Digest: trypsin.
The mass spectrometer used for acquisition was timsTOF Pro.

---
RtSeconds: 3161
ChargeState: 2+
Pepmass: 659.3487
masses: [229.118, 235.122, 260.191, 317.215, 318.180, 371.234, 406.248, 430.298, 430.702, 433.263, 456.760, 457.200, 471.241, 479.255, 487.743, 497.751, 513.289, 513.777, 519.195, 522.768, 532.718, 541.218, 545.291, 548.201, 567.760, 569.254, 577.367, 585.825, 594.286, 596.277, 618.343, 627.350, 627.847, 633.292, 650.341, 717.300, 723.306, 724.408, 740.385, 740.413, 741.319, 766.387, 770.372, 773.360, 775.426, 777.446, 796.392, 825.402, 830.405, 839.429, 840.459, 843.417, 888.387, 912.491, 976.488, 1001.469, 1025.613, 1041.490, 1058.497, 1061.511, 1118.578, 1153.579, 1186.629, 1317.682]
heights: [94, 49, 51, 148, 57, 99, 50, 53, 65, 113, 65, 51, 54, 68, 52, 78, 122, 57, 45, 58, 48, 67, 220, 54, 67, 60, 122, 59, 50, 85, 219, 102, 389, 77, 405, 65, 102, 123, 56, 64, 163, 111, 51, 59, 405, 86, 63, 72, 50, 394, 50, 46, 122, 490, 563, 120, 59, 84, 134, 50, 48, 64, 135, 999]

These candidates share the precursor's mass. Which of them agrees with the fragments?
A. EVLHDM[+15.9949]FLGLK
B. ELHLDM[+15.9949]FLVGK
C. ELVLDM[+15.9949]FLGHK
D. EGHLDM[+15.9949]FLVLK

Candidate A: EVLHDM[+15.9949]FLGLK. In terms of matched b and y ions, the counts are 14 for A, 1 for B, 1 for C and 1 for D.

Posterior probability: 99%
Assignments: 1317.68 is precursor, 976.49 is y8, 912.49 is y8-CH4SO, 650.34 is precursor-H2O++, 775.43 is y7-CH4SO, 839.43 is y7, 545.29 is y9++, 741.32 is b6, 317.22 is y3, 1058.50 is b9, 724.41 is y6, 513.29 is y9-CH4SO++, 577.37 is y5, 888.39 is b7, 1001.47 is b8, 723.31 is b6-H2O, 229.12 is b2, 479.26 is b4, 1153.58 is b10-H2O, 585.83 is y10-H2O++, 318.18 is int. FLG, 430.30 is y4, 260.19 is y2, 594.29 is b5